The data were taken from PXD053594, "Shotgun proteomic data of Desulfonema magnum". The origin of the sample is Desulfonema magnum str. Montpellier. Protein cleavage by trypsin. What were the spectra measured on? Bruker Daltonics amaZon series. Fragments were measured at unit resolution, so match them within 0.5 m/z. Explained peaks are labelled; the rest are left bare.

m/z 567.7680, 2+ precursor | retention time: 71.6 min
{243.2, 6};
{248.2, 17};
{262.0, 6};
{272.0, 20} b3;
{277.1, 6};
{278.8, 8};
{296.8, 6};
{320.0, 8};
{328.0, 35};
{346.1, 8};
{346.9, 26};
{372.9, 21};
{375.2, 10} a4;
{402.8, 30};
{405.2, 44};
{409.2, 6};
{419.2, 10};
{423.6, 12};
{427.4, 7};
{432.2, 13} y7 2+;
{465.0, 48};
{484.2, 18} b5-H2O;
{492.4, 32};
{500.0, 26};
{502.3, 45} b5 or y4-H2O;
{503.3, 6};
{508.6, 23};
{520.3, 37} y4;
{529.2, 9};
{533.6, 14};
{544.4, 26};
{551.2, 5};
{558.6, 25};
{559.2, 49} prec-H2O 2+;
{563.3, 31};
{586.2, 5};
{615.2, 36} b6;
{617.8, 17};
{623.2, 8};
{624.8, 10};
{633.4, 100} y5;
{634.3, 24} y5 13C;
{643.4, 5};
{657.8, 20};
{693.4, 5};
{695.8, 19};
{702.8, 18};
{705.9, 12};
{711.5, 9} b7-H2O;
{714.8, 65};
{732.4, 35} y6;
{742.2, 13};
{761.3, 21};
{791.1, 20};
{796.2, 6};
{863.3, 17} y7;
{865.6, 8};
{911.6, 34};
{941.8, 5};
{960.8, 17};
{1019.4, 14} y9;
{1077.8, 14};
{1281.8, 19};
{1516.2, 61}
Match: DGVMVINC(cam)AR
Confidence: 0.99
Chemical formula: C45H79N15O15S2; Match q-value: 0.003; Taxon: Desulfonema magnum